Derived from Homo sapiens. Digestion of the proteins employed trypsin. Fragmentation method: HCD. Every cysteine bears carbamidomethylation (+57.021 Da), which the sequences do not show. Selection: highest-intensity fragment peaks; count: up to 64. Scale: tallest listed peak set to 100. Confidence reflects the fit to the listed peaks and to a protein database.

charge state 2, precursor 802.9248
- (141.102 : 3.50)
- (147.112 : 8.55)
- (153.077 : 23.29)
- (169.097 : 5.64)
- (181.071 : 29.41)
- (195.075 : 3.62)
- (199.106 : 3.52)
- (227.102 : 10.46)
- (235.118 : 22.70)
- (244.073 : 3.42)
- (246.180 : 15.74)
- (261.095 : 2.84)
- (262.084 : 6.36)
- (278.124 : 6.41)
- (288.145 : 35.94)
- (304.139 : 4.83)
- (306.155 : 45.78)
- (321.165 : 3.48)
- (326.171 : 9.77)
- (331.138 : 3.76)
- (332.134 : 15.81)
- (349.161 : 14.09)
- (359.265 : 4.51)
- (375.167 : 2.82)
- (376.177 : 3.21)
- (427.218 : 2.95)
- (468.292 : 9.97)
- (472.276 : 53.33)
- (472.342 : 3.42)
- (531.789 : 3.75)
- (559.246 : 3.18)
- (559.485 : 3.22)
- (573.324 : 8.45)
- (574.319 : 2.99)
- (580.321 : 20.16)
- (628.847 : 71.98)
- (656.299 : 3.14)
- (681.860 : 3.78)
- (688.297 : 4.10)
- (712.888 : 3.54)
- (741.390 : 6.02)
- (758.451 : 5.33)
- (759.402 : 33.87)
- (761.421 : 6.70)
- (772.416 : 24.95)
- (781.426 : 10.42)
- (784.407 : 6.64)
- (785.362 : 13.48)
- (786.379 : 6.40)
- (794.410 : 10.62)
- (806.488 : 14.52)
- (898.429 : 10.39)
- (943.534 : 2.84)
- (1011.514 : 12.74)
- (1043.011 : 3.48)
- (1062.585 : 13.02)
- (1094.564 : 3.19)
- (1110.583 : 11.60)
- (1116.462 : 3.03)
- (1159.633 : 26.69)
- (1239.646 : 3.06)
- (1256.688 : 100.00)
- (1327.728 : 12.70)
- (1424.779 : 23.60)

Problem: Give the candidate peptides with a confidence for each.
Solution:
#1 [+43.0058]-HPAPPPSNYEILVK, 99%

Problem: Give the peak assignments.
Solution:
mz,ion
147.112,y1
246.180,y2
359.265,y3
1062.585,y9
531.789,y9^2
1159.633,y10
580.321,y10^2
1256.688,y11
628.847,y11^2
1327.728,y12
1424.779,y13
712.888,y13^2
181.071,b1
278.124,b2
349.161,b3
1116.462,b10-NH3
153.077,a1
321.165,a3
794.410,parent-NH3^2
141.102,int(PA-CO)
169.097,int(PA)
559.246,int(PPSNY)
656.299,int(PPPSNY)
688.297,int(PPSNYE)

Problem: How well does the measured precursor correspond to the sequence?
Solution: Against the calculated m/z of 802.9252, the error is -0.5 ppm.